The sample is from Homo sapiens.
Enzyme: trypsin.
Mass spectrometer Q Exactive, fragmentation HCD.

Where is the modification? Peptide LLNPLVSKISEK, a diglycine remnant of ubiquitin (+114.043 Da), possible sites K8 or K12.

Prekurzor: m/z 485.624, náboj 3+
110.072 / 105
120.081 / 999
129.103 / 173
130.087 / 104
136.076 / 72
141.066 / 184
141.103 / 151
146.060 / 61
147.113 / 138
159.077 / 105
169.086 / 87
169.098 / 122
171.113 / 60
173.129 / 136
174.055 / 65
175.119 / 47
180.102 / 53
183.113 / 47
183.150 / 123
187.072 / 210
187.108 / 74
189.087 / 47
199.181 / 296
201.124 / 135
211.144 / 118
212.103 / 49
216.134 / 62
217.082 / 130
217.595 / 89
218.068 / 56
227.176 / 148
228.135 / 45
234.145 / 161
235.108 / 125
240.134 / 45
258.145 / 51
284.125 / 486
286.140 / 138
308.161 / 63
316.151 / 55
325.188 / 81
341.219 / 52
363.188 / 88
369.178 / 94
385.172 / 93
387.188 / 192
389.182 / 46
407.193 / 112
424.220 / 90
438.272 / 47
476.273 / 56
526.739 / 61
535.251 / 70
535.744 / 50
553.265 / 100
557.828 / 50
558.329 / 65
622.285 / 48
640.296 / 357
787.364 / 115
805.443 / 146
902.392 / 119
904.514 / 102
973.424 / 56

The ions y1 at 147.113, y3 at 363.188 and y4 at 476.273 fit K8 and not K12. K8 bears the modification, and the peptide is LLNPLVSK[GG]ISEK.

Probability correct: 99%
Annotation: {"147.113": "y1", "363.188": "y3", "476.273": "y4", "805.443": "y6", "904.514": "y7", "557.828": "y9^2", "227.176": "b2", "341.219": "b3", "438.272": "b4", "129.103": "y1-H2O", "130.087": "y1-NH3", "258.145": "y2-H2O", "199.181": "a2", "558.329": "y9^2 iso1"}